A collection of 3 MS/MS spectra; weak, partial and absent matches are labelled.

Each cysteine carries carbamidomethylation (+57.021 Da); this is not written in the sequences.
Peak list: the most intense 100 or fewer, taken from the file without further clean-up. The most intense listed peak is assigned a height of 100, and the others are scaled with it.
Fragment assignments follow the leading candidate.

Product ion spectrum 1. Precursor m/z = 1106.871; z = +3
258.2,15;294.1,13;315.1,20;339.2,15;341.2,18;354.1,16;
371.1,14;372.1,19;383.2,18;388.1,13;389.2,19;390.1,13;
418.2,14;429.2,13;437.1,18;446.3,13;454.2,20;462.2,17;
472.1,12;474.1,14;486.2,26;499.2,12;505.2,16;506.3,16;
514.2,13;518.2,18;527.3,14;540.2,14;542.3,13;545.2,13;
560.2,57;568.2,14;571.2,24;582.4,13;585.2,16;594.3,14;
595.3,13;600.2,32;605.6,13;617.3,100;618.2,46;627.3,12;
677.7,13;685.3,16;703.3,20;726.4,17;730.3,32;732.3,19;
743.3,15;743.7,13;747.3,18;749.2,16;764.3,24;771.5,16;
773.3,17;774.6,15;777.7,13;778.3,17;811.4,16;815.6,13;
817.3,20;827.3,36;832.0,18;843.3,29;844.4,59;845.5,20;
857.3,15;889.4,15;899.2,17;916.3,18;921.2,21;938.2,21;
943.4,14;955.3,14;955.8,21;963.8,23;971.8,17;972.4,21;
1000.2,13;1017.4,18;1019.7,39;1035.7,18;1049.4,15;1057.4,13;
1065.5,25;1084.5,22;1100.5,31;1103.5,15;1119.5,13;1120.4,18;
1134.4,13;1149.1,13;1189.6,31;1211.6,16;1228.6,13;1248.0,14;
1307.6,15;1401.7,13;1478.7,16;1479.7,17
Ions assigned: 389.2: y3; 560.2: y5; 617.3: y6; 730.3: y7; 844.4: y8; 972.4: y9; 1100.5: y10; 1228.6: y11; 1478.7: y13; 1401.7: y28(2+); 778.3: b9; 372.1: y3-17; 486.2: y4-17; 600.2: y6-17; 827.3: y8-17; 1211.6: y11-17; 315.1: b4-18; 499.2: b6-18; 703.3: b8-18; 817.3: b10-18; 418.2: a5 or b10(2+); 618.2: y6+i; 845.5: y8+i; 1479.7: y13+i
Sequence: STGSLAFGGGVSSASGLFGTVSYQQQNIGGNNQK
Est. probability: 0.90
Formula: C141H220N42O51; Monoisotopic mass: 3317.5913 Da; Backbone bonds with an ion: 11 of 33; Protein's organism: Trichodesmium erythraeum; Precursor neutral mass: 3317.591 Da

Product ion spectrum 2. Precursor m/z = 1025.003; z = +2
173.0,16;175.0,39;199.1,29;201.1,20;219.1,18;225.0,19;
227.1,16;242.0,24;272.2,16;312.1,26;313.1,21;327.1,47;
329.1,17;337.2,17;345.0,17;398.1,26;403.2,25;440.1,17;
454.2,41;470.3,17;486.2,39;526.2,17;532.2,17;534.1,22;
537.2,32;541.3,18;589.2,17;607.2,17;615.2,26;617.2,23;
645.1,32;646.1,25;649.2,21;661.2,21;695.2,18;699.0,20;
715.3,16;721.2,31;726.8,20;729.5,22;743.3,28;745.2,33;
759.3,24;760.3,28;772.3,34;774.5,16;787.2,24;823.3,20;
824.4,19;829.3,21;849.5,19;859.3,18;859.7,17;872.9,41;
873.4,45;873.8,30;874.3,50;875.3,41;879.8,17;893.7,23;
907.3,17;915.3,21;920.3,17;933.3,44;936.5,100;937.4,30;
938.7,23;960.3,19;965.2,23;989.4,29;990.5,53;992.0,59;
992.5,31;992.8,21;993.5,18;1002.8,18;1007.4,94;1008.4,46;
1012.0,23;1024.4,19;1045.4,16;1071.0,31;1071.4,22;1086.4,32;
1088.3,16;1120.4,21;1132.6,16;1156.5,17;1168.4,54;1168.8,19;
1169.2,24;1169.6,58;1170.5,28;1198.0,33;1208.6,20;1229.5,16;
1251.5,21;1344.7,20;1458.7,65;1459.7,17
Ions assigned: no assignments
Sequence: none found
Precursor neutral mass: 2047.991 Da

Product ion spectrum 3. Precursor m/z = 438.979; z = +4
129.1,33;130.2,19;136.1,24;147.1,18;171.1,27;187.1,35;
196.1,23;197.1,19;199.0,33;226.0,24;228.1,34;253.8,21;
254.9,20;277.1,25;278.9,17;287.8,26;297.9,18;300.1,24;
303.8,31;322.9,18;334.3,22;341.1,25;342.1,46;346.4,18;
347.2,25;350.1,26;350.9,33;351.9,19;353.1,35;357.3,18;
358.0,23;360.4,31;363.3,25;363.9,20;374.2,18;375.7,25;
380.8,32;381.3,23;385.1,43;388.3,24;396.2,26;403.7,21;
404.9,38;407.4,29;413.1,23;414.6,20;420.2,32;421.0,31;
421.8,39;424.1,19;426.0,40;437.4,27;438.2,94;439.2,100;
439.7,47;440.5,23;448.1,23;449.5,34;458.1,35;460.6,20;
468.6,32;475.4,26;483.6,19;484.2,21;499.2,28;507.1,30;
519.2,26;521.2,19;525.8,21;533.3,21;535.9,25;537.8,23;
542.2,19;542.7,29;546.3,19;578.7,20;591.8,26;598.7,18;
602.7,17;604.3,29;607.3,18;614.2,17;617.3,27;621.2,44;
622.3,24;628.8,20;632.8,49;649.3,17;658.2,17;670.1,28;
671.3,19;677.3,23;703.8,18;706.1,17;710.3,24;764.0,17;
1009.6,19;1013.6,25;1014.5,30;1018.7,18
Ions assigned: no assignments
Sequence: none found
Precursor neutral mass: 1751.887 Da

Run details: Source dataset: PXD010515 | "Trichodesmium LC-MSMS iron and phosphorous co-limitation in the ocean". Sample organism: Trichodesmium erythraeum IMS101. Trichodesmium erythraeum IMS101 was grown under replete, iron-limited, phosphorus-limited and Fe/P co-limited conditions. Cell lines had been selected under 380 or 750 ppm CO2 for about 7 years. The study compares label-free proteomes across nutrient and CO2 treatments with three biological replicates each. Recorded for this sample: strain: IMS101. Enzyme used for proteolysis: trypsin. Spectra were acquired on Orbitrap Fusion. Fragment m/z values are accurate only to about 0.5.